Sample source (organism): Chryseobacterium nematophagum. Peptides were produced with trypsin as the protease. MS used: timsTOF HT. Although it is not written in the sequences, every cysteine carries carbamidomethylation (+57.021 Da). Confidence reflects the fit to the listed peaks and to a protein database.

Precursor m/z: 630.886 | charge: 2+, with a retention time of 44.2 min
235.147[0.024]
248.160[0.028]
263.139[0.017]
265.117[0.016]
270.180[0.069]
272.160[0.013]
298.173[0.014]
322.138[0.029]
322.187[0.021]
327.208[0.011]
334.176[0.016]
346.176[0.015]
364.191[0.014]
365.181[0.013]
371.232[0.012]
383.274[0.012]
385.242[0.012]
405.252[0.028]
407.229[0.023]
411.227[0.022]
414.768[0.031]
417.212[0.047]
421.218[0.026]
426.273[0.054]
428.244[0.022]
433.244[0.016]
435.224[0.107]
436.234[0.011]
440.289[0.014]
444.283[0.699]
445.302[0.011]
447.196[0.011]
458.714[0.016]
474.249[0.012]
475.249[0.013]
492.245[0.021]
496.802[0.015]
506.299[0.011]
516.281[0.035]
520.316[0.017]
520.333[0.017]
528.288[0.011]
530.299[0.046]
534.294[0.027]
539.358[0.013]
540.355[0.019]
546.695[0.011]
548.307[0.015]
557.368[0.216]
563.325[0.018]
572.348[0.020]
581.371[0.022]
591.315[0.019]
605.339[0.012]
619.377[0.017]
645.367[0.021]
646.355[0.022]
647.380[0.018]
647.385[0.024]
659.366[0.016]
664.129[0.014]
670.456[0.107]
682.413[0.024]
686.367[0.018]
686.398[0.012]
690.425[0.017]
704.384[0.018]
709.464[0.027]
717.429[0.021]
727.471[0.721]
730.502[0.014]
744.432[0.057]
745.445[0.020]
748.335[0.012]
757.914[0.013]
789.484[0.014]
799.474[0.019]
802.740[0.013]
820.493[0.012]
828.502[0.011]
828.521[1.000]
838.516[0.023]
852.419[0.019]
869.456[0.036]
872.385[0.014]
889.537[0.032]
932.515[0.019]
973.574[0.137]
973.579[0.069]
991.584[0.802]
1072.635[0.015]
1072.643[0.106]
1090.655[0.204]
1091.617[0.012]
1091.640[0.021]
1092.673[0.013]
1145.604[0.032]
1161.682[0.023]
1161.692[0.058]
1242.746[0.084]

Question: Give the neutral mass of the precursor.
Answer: In daltons, 1259.757, from (m/z − 1.00728) × 2.

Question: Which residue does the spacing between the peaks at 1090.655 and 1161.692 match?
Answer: For a gap of 71.037, the match is alanine (A), with residue mass 71.037.

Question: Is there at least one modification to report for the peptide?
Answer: Nope.

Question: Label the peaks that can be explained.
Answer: [(235.15, "int. VY-CO"), (248.16, "y2"), (263.14, "int. VY"), (265.12, "int. YT"), (270.18, "b3"), (272.16, "int. TGI"), (322.14, "int. YTG"), (334.18, "int. AVY"), (346.18, "int. VYT-H2O"), (364.19, "int. VYT"), (385.24, "int. TGIL"), (405.25, "a4"), (414.77, "y8^2+"), (426.27, "y4-H2O"), (433.24, "b4"), (435.22, "int. AVYT"), (444.28, "y4"), (506.30, "a5"), (516.28, "b5-H2O"), (534.29, "b5"), (539.36, "y5-H2O"), (557.37, "y5"), (572.35, "y11-H2O^2+"), (591.32, "b6"), (670.46, "y6"), (709.46, "y7-H2O"), (727.47, "y7"), (799.47, "b8-H2O"), (828.52, "y8"), (973.57, "y9-H2O"), (991.58, "y9"), (1072.64, "y10-H2O"), (1090.66, "y10"), (1161.69, "y11")]

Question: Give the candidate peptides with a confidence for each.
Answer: VAVYTGILPVTK, very high, 99%